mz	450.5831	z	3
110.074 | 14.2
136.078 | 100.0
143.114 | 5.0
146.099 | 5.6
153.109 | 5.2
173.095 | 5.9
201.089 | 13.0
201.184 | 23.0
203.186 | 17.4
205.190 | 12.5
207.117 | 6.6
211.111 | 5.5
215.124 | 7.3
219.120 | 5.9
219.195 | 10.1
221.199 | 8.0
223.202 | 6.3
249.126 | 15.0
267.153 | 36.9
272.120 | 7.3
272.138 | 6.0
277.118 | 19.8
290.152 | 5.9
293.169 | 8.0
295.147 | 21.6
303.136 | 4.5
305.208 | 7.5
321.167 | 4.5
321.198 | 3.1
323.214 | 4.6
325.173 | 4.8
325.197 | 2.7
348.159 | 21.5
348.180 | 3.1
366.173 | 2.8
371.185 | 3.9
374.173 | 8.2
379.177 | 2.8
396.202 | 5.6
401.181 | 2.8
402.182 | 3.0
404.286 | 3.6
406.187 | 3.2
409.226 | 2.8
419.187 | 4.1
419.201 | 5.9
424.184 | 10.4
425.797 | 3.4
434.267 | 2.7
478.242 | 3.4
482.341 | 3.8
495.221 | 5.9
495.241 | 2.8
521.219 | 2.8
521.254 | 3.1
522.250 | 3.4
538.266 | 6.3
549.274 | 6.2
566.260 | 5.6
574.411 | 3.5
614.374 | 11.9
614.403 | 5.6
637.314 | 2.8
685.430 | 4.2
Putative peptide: FFEAAVAYK[+304.2054], weak
Marked peaks: 614.374 y2 | 685.430 y3 | 295.147 b2 | 424.184 b3 | 495.221 b4 | 566.260 b5 | 267.153 a2 | 538.266 a5 | 136.078 imm(Y)

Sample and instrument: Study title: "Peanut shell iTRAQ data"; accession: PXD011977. The sample derives from Arachis hypogaea. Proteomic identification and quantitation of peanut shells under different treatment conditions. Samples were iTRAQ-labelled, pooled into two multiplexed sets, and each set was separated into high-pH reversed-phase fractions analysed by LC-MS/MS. Conditions of this sample: run type: fraction series; material: shell; extract: high-pH reversed-phase peptide fraction; itraq channels: mixed treatment conditions. Proteins were cut into peptides with trypsin. Measurements were performed with TripleTOF 5600 as the instrument.